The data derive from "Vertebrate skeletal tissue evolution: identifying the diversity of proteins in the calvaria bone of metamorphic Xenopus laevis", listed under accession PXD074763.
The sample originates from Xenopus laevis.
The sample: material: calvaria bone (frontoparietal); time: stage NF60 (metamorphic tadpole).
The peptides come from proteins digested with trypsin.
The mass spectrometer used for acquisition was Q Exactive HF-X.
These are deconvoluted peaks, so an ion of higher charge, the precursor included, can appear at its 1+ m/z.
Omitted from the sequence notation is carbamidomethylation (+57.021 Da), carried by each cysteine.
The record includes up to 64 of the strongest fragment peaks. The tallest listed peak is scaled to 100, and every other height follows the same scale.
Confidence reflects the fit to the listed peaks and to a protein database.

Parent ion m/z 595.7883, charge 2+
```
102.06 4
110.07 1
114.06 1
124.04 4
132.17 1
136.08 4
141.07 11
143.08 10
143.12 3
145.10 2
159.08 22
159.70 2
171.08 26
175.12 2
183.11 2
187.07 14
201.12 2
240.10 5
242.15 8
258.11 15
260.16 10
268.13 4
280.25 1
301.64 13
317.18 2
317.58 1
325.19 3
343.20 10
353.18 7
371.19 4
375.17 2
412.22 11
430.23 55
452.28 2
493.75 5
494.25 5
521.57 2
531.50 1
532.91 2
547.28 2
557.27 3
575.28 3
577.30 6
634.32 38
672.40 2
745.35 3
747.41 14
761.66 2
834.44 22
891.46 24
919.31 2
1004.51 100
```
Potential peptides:
- GEP(ox)GSIGFP(ox)GP(ox)K [75%]
Explained peaks: 102.06 = imm(E), 143.08 = int(P(ox)G-CO), 159.08 = a(2), 171.08 = int(P(ox)G), 183.11 = int(SI-H2O), 187.07 = b(2), 201.12 = int(SI), 240.10 = int(P(ox)GS-H2O), 242.15 = y(2)-H2O, 258.11 = int(P(ox)GS), 260.16 = y(2), 317.18 = y(3), 371.19 = int(P(ox)GSI), 375.17 = int(GFP(ox)G), 412.22 = y(4)-H2O, 430.23 = y(4), 493.75 = y(10)-H2O²⁺, 494.25 = y(10)-H2O²⁺ 13C, 575.28 = int(P(ox)GSIGF), 577.30 = y(5), 634.32 = y(6), 747.41 = y(7), 834.44 = y(8), 891.46 = y(9), 1004.51 = y(10)